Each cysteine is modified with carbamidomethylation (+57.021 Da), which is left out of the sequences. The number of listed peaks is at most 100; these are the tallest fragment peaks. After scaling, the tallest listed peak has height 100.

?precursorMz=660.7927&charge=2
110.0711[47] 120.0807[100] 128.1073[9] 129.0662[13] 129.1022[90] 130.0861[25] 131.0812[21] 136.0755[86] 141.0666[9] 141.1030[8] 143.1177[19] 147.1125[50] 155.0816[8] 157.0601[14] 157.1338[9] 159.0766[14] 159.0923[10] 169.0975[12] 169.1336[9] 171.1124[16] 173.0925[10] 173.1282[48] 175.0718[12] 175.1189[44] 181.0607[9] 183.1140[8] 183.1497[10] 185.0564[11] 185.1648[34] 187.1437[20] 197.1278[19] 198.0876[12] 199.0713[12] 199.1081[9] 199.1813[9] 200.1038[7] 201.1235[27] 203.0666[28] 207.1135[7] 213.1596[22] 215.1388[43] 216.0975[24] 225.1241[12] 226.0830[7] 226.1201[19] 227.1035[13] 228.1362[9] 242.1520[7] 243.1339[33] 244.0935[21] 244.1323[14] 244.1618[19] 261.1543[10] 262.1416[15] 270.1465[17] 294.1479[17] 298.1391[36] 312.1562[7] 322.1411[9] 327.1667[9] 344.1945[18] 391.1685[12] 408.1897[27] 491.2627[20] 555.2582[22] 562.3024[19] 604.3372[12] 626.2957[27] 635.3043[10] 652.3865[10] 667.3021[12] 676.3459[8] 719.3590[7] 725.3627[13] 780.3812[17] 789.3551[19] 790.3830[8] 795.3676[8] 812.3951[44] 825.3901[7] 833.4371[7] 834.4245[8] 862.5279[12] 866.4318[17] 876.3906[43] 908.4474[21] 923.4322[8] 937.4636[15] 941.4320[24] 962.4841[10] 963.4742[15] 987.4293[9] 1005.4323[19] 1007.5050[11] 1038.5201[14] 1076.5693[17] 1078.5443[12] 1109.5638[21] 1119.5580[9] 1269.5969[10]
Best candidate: N[Deamidated]SLESYAFNM[Oxidation]K, 98%
Elemental formula: C57H85N13O21S | Monoisotopic mass: 1319.5704 Da | Mass error: +0.4 ppm | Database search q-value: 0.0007 | Organism: Homo sapiens | Neutral mass: 1319.571 Da
Peak labels: 120.0807 -> imm. F, 129.1022 -> y(1)-H2O, 130.0861 -> y(1)-NH3, 136.0755 -> imm. Y, 147.1125 -> y(1), 175.0718 -> a(2), 185.0564 -> b(2)-H2O, 203.0666 -> b(2), 294.1479 -> y(2), 298.1391 -> b(3)-H2O, 322.1411 -> internal-SYA, 344.1945 -> y(3)-CH4SO, 408.1897 -> y(3), 491.2627 -> y(4)-CH4SO, 555.2582 -> y(4), 626.2957 -> y(5), 725.3627 -> y(6)-CH4SO, 789.3551 -> y(6), 812.3951 -> y(7)-CH4SO, 876.3906 -> y(7), 941.4320 -> y(8)-CH4SO, 987.4293 -> y(8)-H2O, 1005.4323 -> y(8)

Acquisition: The sample was sourced from Homo sapiens. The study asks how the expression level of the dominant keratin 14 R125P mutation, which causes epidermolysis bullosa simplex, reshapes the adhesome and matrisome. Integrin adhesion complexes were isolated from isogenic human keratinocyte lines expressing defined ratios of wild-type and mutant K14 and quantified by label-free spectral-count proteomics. Conditions of this sample: material: integrin adhesion complexes from keratinocytes; time: 72 h culture; extract: DTBP-crosslinked integrin adhesion complex isolation, in-gel trypsin digestion. Digest: trypsin. The spectra were recorded on Q Exactive HF.